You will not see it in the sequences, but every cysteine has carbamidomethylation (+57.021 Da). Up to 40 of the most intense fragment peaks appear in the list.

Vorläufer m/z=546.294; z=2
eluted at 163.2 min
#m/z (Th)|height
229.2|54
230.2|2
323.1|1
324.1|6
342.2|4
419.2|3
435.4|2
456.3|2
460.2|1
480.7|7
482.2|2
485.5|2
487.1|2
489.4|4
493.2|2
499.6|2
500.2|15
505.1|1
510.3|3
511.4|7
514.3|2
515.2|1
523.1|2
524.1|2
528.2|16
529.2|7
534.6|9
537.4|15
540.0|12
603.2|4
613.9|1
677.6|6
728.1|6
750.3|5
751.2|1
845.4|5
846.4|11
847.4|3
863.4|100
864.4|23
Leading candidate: LDLNM(ox)FLPL, 0.99
PTMs: oxidation on M5
Formula: C51H82N10O14S
Theoretical neutral mass: 1090.5733 Da
Explained intensity: 53%
Source protein: Phosphatidylcholine-sterol acyltransferase (LCAT, P04180)
Measured neutral mass: 1090.573 Da
Fragment assignments: 229.2 is y2+ or b2+ | 489.4 is y4+ | 537.4 is p-H2O++ | 603.2 is b5+ | 846.4 is b7-NH3+ or y7-NH3+ | 863.4 is y7+ or b7+

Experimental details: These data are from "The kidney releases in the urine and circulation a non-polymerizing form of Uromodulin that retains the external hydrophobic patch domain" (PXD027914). Source organism: Homo sapiens. Sample conditions: method: Orbitrap Fusion Lumos, chymotrypsin digest, CID. Peptides were produced with chymotrypsin as the protease. Method used for fragmentation: CID. Fragment tolerance: 0.5 m/z.